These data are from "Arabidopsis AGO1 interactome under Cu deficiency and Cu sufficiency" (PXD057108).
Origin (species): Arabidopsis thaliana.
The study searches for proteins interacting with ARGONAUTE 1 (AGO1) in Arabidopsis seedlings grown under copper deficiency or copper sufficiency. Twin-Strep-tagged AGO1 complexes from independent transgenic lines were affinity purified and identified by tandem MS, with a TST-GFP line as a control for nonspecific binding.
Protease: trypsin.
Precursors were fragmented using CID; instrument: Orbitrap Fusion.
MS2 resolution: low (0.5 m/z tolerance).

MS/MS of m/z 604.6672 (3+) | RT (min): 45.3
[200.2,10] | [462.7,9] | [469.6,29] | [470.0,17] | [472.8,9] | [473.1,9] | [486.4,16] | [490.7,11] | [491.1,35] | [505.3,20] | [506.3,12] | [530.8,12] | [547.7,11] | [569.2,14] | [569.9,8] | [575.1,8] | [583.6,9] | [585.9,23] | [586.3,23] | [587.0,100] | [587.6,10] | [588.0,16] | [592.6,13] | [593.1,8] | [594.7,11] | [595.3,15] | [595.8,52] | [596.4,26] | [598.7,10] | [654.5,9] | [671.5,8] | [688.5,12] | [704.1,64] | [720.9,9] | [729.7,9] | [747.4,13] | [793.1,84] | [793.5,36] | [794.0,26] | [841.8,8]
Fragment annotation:
- y4, 505.3
- y8²⁺, 486.4
- y11²⁺, 671.5
- y12²⁺, 720.9
- y14²⁺, 793.1
- b9²⁺, 470.0
- b12²⁺, 654.5
- a2, 200.2
Candidate: NLGSVKLEPQQIQAMR 90%
Molecular formula: C77H134N24O24S
Theoretical neutral mass: 1810.9724 Da
Bond coverage: 6 of 15
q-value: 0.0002
Observed mass: 1810.980 Da
Order not shown by the fragments: N1-L2, G3-S4, K6-E8, Q10-I12, Q13-R16